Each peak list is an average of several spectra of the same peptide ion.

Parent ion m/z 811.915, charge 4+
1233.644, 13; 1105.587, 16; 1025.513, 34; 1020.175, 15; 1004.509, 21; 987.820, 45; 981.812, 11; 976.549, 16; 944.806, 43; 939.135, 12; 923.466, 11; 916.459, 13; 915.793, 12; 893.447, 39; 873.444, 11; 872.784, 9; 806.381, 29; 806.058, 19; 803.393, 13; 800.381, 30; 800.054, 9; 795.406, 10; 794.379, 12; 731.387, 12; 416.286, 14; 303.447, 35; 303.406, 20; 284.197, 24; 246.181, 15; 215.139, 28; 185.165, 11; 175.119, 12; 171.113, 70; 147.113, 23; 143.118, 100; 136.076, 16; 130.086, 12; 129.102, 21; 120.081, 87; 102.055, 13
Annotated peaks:
y1: 147.113
y2: 246.181
y4: 416.286
y9: 976.549
y10: 1105.587
y11: 1233.644
y14^2+: 795.406
y23^3+: 872.784
y24^3+: 915.793
y25^3+: 944.806
y26^3+: 987.820
y27^3+: 1025.513
b2: 171.113
b3: 284.197
y1-H2O: 129.102
y1-NH3: 130.086
a2: 143.118
imm(E): 102.055
Proposed peptides:
1) AVIESENSAERDQLLENLQEGM[+15.9949]EVKGIVK (0.90)
Bonds covered: 12 of 28
Species: Escherichia coli

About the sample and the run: Source organism: Escherichia coli. Peptides were fragmented with HCD.